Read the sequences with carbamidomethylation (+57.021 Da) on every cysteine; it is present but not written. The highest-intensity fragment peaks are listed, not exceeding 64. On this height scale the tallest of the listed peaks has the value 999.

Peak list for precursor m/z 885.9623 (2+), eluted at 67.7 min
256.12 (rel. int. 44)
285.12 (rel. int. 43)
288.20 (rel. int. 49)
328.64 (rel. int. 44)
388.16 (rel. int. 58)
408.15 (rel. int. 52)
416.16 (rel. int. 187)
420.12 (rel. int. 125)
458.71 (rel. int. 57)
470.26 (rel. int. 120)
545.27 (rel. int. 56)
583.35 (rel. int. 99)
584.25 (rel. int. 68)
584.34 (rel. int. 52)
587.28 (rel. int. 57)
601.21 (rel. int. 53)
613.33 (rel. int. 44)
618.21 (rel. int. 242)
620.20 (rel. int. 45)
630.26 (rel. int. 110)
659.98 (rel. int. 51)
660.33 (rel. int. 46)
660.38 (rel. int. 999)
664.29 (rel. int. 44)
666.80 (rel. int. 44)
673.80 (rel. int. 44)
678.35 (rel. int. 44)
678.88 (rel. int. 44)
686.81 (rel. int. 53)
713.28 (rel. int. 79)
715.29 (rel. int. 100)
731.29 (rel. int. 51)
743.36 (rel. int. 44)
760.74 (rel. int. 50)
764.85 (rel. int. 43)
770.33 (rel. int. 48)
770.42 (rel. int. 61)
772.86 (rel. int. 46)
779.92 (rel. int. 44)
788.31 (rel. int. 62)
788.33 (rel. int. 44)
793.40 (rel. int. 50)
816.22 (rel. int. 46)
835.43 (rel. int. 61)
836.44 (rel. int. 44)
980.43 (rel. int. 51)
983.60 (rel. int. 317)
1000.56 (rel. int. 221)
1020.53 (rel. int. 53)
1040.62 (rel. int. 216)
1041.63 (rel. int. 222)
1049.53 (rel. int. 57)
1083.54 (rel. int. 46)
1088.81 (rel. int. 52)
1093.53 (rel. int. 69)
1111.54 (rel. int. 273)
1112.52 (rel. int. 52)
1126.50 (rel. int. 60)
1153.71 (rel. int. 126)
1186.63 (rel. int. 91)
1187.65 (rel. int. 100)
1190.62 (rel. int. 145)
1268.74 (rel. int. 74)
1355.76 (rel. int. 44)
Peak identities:
y2 +LR: 288.20
y5 +PQF: 660.38
y8 +PLI: 983.60
y9 +G: 1040.62
y10 +L: 1153.71
y11 +D: 1268.74
y12 +S: 1355.76
y15++ +PGC: 835.43
b4: 416.16
b6 +SD: 618.21
b8 +LG: 788.33
b11 +PLI: 1111.54
b7-H2O: 713.28
b8-H2O: 770.33
b11-H2O: 1093.53
a11: 1083.54
int. GCSD: 420.12
y9 isotope: 1041.63
Peptide call: TPGCSDLGPLIPQFLR
Confidence in the match: secure
Mods: only the fixed ones
Monoisotopic mass: 1769.9134 Da
Precursor mass error: -1.9 ppm
Explained intensity: 53%
Observed mass: 1769.910 Da
Stretches of unproven order: P2-C4, P9-I11, P12-F14, L15-R16

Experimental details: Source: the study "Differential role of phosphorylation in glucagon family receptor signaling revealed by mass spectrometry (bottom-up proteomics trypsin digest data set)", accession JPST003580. The sample is from Homo sapiens. Sample details: strain: FreeStyle 293-F; material: cells; treatment: vehicle (DMSO); time: 10 min. Digestion of the proteins employed trypsin.